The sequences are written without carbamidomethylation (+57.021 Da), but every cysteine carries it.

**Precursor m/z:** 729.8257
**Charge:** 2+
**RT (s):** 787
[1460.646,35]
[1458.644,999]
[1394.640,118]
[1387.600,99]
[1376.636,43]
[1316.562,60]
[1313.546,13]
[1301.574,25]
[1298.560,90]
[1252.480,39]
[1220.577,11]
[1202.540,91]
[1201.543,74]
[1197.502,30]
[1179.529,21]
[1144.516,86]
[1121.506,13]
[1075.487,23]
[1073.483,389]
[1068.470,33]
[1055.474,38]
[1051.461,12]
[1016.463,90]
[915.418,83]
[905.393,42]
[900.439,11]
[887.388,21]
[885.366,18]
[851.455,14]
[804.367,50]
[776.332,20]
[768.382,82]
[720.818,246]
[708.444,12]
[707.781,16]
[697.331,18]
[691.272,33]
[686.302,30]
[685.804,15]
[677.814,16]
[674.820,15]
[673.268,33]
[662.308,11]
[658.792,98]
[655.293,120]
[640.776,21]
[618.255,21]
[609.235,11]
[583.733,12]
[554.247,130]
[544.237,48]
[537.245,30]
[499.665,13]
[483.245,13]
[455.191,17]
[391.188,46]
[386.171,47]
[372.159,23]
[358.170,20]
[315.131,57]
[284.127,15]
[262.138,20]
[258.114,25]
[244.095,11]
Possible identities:
- AADGAGTM(ox)LTYEDK (99%)
Modified residues: oxidation on M8 | Calculated monoisotopic mass: 1457.6344 Da | Mass error: +1.7 ppm | Backbone bonds with an ion: 12 of 13 | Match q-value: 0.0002 | Observed mass: 1457.637 Da | Cleavage: one end was not made by the enzyme
Peak identities: 1458.64 [p], 1073.48 [y9], 720.82 [p-H2O 2+], 554.25 [y4], 655.29 [y5], 1387.60 [y13], 658.79 [y12 2+], 1202.54 [y11 M+1], 1016.46 [y8], 1298.56 [y12-H2O], 1144.52 [y10], 915.42 [y7], 768.38 [y6], 1201.54 [y11], 1316.56 [y12], 315.13 [b4], 804.37 [b9], 544.24 [b7], 386.17 [b5], 391.19 [y3], 905.39 [b10], 1055.47 [y9-H2O], 691.27 [b8], 673.27 [b8-H2O], 1068.47 [b11], 537.25 [y9 2+], 1197.50 [b12], 887.39 [b10-H2O], 358.17 [a5], 262.14 [y2], 685.80 [y13-NH3 2+], 244.10 [int(ADG)]

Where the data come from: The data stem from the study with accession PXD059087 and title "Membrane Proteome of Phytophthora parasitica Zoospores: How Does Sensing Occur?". The sample originates from Phytophthora nicotianae. Recorded for this sample: material: zoospore cell body membrane fraction; time: zoospore stage; medium: V8 liquid medium, then 2% water agar for 7 days, zoospores released in water; extract: membrane-enriched (Mem-PER), SDS-PAGE gel band in-gel tryptic digest. Digestion enzyme: trypsin. MS/MS acquired on timsTOF Pro.